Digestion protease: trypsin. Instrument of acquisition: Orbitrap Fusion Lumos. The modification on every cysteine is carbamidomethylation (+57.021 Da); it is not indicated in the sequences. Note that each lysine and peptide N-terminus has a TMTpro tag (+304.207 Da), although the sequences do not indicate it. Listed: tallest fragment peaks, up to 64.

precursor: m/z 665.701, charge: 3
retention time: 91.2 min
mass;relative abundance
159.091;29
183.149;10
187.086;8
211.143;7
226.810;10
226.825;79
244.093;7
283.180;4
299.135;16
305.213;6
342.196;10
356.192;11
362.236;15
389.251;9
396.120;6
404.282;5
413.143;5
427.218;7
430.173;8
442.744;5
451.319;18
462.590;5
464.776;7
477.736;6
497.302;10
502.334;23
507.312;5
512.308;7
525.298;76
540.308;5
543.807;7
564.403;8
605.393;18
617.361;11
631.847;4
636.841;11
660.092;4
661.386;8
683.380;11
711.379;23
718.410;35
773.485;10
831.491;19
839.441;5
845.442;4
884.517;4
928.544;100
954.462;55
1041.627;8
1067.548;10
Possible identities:
1. GYWQDLPLTDILTR 99%
Elemental formula: C86[13C]7H144N20[15N]2O26
Calculated monoisotopic mass: 1994.0798 Da
Share of listed intensity explained: 64%
Identified fragments:
m/z 159.09: imm(W)
m/z 183.15: LP-CO internal
m/z 211.14: LP internal
m/z 244.09: QD internal
m/z 305.21: cleaved tag
m/z 362.24: b1
m/z 389.25: y3
m/z 427.22: PLTD internal
m/z 430.17: WQD internal
m/z 464.78: y8^2
m/z 497.30: a2
m/z 502.33: y4
m/z 512.31: y9-H2O^2
m/z 525.30: b2
m/z 617.36: y5
m/z 683.38: a3
m/z 711.38: b3
m/z 718.41: y6
m/z 831.49: y7
m/z 839.44: b4
m/z 928.54: y8
m/z 954.46: b5
m/z 1041.63: y9
m/z 1067.55: b6